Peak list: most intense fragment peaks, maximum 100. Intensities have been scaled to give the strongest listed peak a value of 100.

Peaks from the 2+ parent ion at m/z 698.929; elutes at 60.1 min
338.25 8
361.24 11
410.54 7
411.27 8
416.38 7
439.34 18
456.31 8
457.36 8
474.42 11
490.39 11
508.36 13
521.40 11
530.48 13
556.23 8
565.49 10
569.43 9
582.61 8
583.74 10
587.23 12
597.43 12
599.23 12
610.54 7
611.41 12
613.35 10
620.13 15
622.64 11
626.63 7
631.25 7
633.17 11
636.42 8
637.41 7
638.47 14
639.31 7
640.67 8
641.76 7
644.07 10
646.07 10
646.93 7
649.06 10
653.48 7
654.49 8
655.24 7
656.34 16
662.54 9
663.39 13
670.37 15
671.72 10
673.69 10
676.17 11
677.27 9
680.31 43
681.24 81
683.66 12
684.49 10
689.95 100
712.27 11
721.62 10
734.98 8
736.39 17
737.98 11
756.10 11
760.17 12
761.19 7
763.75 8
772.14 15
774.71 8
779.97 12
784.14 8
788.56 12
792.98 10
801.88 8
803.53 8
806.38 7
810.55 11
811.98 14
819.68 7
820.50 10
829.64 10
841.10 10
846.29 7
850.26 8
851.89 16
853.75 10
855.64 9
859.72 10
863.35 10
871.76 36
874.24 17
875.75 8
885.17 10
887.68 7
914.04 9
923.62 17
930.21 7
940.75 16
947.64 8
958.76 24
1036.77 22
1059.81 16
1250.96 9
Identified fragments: 338.25 = b3; 361.24 = y3; 439.34 = b4; 474.42 = y4; 508.36 = b5-H2O; 530.48 = y10^2; 565.49 = b6-H2O; 587.23 = y11^2; 689.95 = precursor-H2O^2; 810.55 = b8; 871.76 = y8; 923.62 = b9; 940.75 = y9-H2O; 958.76 = y9; 1036.77 = b10; 1059.81 = y10; 1250.96 = b12
Peptide: [Gln->pyro-Glu]-QIITSGLNILLTK
ID confidence: confident, 99%
Modifications: cyclisation to pyroglutamate on the N-terminus
Formula: C64H113N15O19
Calculated monoisotopic mass: 1395.8337 Da
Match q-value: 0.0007
Protein match: Small ribosomal subunit protein uS11 (rpsK, Q4AAG5)
Species: Mesomycoplasma hyopneumoniae
Precursor neutral mass: 1395.843 Da

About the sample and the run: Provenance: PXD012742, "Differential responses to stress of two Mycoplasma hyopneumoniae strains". Species in the dataset: Mesomycoplasma hyopneumoniae J and Mesomycoplasma hyopneumoniae 7448. Experimental condition: strain: 7448; treatment: control (no stress). For digestion, trypsin was used. Acquisition: CID on LTQ Orbitrap Elite. Fragment tolerance: 0.5 m/z.